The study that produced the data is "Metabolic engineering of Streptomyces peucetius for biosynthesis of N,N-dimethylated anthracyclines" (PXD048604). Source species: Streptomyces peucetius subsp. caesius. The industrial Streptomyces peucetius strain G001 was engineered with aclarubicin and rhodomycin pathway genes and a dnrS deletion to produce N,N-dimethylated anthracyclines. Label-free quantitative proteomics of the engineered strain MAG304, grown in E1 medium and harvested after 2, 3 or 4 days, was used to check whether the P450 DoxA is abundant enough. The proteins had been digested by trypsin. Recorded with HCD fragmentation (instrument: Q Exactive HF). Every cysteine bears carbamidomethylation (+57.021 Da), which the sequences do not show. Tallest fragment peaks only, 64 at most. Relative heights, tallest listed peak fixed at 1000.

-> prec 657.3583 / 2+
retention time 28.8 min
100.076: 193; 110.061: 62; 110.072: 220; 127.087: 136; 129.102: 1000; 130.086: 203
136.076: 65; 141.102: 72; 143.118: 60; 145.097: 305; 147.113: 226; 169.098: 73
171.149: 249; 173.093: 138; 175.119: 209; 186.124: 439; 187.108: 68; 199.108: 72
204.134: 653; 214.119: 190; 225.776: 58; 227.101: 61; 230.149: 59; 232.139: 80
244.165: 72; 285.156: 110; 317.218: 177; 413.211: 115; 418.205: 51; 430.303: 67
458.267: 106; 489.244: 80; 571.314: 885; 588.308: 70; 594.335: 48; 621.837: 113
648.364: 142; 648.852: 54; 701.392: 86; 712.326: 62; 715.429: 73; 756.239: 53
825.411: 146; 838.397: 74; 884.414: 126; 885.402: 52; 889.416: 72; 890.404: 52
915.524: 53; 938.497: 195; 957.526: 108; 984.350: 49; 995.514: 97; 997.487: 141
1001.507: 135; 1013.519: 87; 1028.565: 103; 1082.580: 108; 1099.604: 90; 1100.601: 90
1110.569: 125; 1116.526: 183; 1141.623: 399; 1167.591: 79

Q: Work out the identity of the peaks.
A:
129.10: y1-H2O
571.31: y10^2
204.13: y2
186.12: y2-H2O
1141.62: y10
145.10: a2
147.11: y1
130.09: y1-NH3
317.22: y3
997.49: b9
173.09: b2
884.41: b8
1110.57: b10
621.84: y11^2
1082.58: a10
458.27: y8^2
1167.59: b11
199.11: internal-TP
187.11: y2-NH3
430.30: y4
712.33: internal-PEERAE
227.10: internal-PE
648.85: precursor-NH3^2
915.52: y8

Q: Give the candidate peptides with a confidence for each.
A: ATPEERAELLGK
Est. probability: 99%

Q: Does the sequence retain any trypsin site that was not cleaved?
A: Missed cleavage count: 1; located after R6.

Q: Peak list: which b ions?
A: b2, b8, b9, b10 and b11.

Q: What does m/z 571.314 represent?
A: Peak at m/z 571.314, assigned y10^2: the last 10 residues (PEERAELLGK), charge 2+.